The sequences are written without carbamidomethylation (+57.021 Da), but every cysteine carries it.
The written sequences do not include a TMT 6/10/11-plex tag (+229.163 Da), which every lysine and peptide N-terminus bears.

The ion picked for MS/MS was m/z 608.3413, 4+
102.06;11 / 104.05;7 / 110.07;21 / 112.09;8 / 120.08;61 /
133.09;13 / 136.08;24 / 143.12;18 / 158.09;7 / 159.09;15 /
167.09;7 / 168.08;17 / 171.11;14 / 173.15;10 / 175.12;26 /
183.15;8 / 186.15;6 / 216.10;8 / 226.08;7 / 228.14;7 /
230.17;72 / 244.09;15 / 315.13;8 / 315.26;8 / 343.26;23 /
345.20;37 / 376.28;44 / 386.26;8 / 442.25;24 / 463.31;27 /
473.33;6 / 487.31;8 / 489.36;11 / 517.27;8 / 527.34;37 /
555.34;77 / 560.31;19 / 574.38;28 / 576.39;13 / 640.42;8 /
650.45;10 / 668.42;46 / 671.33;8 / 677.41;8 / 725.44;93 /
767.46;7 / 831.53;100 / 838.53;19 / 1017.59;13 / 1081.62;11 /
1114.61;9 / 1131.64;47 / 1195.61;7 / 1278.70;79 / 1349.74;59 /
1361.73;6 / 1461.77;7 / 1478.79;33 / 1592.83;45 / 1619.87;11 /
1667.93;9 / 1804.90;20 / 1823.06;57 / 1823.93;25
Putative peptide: DPILGLNEAFNADTRPTK
Probability: 99%
Molecular formula: C102[13C]8H178N26[15N]2O33
Monoisotopic mass: 2429.3320 Da
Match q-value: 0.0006
Species: Cupriavidus necator
Observed mass: 2429.336 Da
Stretches of unproven order: A12-D13, T14-R15, P16-T17
Identified fragments: 831.53 = y5 | 725.44 = b5 | 1278.70 = y9 | 555.34 = b3 | 230.17 = whole tag | 120.08 = imm. F | 1349.74 = y10 | 1131.64 = y8 | 668.42 = b4 | 1592.83 = y12 | 376.28 = y1 | 345.20 = b1 | 527.34 = a3 | 1478.79 = y11 | 574.38 = y3 | 442.25 = b2 | 838.53 = b6 | 143.12 = LG-CO internal | 244.09 = NE internal | 171.11 = LG internal | 1017.59 = y7 | 102.06 = imm. E | 1081.62 = b8 | 1114.61 = y8-NH3 | 216.10 = NE-CO internal | 112.09 = imm. R-NH3 | 640.42 = a4 | 315.13 = NEA internal | 228.14 = LN internal | 1461.77 = y11-NH3 | 226.08 = NE-H2O internal

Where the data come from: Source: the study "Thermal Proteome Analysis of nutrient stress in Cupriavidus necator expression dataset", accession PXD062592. The biological source of the sample is Cupriavidus necator H16. Enzyme used for proteolysis: trypsin. Instrument used: Q Exactive. Fragment peaks have been charge-reduced to 1+ wherever their charge could be determined.